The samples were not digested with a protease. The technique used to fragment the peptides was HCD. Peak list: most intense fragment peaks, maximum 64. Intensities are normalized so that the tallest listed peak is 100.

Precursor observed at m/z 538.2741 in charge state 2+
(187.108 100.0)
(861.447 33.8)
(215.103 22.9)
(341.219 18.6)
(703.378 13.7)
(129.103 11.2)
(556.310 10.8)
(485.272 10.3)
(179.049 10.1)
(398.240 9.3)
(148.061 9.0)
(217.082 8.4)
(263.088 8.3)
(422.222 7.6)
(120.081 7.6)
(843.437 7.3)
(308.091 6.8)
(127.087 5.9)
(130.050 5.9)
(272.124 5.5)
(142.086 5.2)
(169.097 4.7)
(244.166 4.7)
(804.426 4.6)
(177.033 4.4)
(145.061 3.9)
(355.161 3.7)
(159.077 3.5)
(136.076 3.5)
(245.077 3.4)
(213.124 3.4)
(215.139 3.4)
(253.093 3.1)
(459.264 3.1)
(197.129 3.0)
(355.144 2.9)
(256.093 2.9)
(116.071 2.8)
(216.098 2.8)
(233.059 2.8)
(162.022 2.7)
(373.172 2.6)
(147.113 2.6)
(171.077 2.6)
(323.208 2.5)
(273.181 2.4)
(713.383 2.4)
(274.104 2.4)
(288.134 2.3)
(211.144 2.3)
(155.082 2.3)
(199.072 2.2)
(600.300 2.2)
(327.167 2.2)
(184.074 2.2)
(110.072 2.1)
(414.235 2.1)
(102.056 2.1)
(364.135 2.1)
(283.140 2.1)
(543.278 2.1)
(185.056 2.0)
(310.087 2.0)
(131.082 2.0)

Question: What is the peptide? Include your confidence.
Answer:
1. DVGTFASGPPK | confident, 99%

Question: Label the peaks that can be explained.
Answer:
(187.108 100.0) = a2
(861.447 33.8) = y9
(215.103 22.9) = b2
(341.219 18.6) = y3
(703.378 13.7) = y7
(129.103 11.2) = y1-H2O
(556.310 10.8) = y6
(485.272 10.3) = y5
(179.049 10.1) = ?
(398.240 9.3) = y4
(148.061 9.0) = ?
(217.082 8.4) = ?
(263.088 8.3) = ?
(422.222 7.6) = y9-H2O^2+
(120.081 7.6) = immonium F
(843.437 7.3) = y9-H2O
(308.091 6.8) = ?
(127.087 5.9) = internal GP-CO
(130.050 5.9) = ?
(272.124 5.5) = b3
(142.086 5.2) = ?
(169.097 4.7) = ?
(244.166 4.7) = y2
(804.426 4.6) = y8
(177.033 4.4) = ?
(145.061 3.9) = internal SG
(355.161 3.7) = b4-H2O
(159.077 3.5) = internal GT
(136.076 3.5) = ?
(245.077 3.4) = ?
(213.124 3.4) = ?
(215.139 3.4) = ?
(253.093 3.1) = ?
(459.264 3.1) = ?
(197.129 3.0) = ?
(355.144 2.9) = ?
(256.093 2.9) = ?
(116.071 2.8) = ?
(216.098 2.8) = internal ASG
(233.059 2.8) = ?
(162.022 2.7) = ?
(373.172 2.6) = b4
(147.113 2.6) = y1
(171.077 2.6) = ?
(323.208 2.5) = y3-H2O
(273.181 2.4) = ?
(713.383 2.4) = ?
(274.104 2.4) = ?
(288.134 2.3) = ?
(211.144 2.3) = ?
(155.082 2.3) = internal GP
(199.072 2.2) = ?
(600.300 2.2) = ?
(327.167 2.2) = ?
(184.074 2.2) = ?
(110.072 2.1) = ?
(414.235 2.1) = ?
(102.056 2.1) = ?
(364.135 2.1) = ?
(283.140 2.1) = ?
(543.278 2.1) = ?
(185.056 2.0) = ?
(310.087 2.0) = ?
(131.082 2.0) = internal GT-CO

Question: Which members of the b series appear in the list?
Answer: b2, b3 and b4.

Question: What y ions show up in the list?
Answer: y1, y2, y3, y4, y5, y6, y7, y8 and y9.

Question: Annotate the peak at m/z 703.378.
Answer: m/z 703.378 is y7: the last 7 residues (FASGPPK), charge 1+.

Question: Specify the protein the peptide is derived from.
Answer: ADP-ribosylation factor GTPase-activating protein 2 (Arfgap2, Q99K28), residues 346 to 356.